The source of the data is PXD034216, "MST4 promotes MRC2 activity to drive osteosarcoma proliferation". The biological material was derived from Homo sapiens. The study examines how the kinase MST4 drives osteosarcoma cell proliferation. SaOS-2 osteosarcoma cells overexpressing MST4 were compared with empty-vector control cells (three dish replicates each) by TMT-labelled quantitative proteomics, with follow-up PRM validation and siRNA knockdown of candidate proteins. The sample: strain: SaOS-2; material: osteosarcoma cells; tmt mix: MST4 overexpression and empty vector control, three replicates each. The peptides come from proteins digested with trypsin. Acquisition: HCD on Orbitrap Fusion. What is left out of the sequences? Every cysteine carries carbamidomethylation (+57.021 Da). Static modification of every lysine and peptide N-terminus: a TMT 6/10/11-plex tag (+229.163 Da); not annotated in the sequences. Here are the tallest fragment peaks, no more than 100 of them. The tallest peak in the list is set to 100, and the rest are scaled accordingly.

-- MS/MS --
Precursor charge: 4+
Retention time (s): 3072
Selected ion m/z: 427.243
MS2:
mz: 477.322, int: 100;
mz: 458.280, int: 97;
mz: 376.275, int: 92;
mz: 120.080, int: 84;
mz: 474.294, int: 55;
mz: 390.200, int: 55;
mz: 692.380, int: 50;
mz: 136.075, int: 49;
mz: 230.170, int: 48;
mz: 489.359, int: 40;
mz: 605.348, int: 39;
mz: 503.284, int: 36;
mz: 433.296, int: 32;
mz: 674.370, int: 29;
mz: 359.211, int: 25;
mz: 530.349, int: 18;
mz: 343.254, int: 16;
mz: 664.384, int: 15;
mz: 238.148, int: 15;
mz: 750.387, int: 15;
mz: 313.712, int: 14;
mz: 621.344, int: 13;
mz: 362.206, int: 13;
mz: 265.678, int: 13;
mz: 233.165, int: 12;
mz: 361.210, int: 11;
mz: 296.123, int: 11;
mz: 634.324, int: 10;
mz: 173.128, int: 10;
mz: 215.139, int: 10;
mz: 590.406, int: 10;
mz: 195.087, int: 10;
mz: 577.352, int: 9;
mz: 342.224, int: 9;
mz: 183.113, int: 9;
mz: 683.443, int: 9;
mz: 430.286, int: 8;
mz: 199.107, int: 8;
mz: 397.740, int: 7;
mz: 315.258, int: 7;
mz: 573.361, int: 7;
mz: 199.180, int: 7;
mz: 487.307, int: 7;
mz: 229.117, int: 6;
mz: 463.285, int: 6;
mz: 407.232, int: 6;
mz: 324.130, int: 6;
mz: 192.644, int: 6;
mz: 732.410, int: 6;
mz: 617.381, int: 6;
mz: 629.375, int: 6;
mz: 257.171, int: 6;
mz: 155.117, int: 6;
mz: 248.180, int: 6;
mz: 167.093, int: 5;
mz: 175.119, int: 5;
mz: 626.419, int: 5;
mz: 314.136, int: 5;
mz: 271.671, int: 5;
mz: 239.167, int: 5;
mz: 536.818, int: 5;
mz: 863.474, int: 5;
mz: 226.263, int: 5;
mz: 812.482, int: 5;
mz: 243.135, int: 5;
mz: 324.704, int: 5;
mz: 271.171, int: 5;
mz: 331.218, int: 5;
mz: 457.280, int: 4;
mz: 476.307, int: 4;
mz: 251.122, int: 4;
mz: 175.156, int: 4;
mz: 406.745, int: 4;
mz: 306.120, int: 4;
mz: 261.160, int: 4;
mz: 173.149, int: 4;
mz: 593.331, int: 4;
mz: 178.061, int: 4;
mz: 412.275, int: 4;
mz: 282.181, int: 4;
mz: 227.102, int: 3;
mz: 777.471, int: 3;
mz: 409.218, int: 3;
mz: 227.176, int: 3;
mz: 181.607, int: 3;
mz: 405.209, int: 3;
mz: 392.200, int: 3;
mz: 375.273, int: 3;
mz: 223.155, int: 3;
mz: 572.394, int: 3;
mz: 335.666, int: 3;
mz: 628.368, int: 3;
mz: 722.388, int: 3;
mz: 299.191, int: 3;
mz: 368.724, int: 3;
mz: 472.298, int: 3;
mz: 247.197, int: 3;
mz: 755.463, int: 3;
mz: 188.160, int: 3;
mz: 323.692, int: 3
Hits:
  CIMFLEGHLK	very strong, 99%
Modified residues: only the fixed ones; Chemical formula: C72[13C]8H130N16[15N]2O18S2; Calculated mass: 1704.9461 Da; Protein match: U4/U6 small nuclear ribonucleoprotein Prp4 (PRPF4, O43172); Observed mass: 1704.943 Da
Assigned peaks:
y1: 376.275
y2: 489.359
y3: 626.419
y3(2+): 313.712
y4: 683.443
y4(2+): 342.224
y5: 812.482
y5(2+): 406.745
y6(2+): 463.285
y7(2+): 536.818
b1: 390.200
b2: 503.284
b3: 634.324
y5-H2O(2+): 397.740
y8-H2O(2+): 593.331
a1: 362.206
internal EGH-H2O: 306.120
internal EGH: 324.130
internal IMF: 392.200
Imm-F: 120.080
intact tag: 230.170